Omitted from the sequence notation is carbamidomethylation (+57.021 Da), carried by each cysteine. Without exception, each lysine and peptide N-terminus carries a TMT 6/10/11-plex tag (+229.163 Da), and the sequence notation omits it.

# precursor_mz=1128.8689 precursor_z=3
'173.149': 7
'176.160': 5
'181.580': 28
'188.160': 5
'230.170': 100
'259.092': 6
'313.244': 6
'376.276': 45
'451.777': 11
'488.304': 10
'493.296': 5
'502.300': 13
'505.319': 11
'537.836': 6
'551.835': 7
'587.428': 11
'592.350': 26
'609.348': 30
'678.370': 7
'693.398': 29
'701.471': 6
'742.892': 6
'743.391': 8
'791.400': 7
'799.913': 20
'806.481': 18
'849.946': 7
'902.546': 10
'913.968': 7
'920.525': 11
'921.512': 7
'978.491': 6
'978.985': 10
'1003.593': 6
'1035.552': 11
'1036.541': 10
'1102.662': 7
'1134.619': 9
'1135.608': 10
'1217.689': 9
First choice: KNSNTVDS(ph)S(ph)ENVEEVVDNLTSEK (99%)
Calculated monoisotopic mass: 3383.5991 Da
Mass error: -4.2 ppm
Backbone bonds with an ion: 14 of 22
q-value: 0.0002
Species: Plasmodium falciparum
Neutral mass: 3383.585 Da
Order not shown by the fragments: S3-N4, S8-V15
Peak identities: 230.170 (tag ion), 259.092 (internal EE), 376.276 (y1), 451.777 (b4 2+), 493.296 (b5-H2O 2+), 502.300 (b5 2+), 505.319 (y2), 551.835 (b6 2+), 587.428 (b1), 592.350 (y3), 609.348 (b7 2+), 693.398 (y4), 701.471 (b2), 806.481 (y5), 902.546 (b4), 920.525 (y6), 1003.593 (b5), 1035.552 (y7), 1102.662 (b6), 1134.619 (y8), 1217.689 (b7)

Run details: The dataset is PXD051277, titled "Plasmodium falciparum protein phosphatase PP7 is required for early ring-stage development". Sample species: Plasmodium falciparum 3D7. Experimental condition: strain: 3D7 DiCre PP7-HA:loxP; material: schizonts (saponin-lysed parasite pellet); medium: RPMI 1640 with Albumax II in human erythrocytes; extract: SMOAC phosphopeptide enrichment, basic reversed-phase fractionation; tmt channels: vehicle (DMSO) vs rapamycin-induced PP7 disruption, 5 each; fraction: fraction 4. Proteins were cut into peptides with trypsin. Acquisition: HCD on Orbitrap Eclipse.